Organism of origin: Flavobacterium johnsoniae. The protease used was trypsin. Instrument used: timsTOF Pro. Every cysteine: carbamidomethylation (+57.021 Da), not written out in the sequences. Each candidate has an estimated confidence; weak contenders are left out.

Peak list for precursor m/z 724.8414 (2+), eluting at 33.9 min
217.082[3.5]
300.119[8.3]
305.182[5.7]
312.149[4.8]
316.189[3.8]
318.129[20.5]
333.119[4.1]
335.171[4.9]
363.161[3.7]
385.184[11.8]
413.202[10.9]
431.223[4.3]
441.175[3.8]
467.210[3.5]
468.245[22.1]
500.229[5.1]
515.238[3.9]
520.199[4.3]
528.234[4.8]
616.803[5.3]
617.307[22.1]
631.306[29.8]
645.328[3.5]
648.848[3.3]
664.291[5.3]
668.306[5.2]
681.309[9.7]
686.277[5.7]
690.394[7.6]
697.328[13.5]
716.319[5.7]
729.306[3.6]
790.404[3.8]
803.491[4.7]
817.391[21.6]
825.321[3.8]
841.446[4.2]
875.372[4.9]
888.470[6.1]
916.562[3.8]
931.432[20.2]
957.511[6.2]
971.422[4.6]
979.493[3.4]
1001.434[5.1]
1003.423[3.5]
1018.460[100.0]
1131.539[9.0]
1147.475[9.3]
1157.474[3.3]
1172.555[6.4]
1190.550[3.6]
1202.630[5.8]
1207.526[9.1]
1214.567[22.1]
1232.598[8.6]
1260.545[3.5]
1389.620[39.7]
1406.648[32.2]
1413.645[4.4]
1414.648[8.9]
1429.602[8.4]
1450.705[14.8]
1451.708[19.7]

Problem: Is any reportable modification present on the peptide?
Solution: The answer is no.

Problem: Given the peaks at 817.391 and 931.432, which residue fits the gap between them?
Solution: It works out to 114.041, which fits asparagine (N) (residue mass 114.043).

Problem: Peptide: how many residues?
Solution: It contains 12 residues.

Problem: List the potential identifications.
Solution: TDTISNWYYSAK (secure, 99%)

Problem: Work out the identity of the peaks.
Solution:
217.082 b2
300.119 b3-H2O
305.182 y3
318.129 b3
413.202 b4-H2O
468.245 y4
500.229 b5-H2O
616.803 y10++
631.306 y5
716.319 precursor-NH3++
817.391 y6
931.432 y7
1001.434 y8-NH3
1018.460 y8
1131.539 y9
1214.567 y10-H2O
1232.598 y10

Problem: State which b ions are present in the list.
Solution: b2 and b3.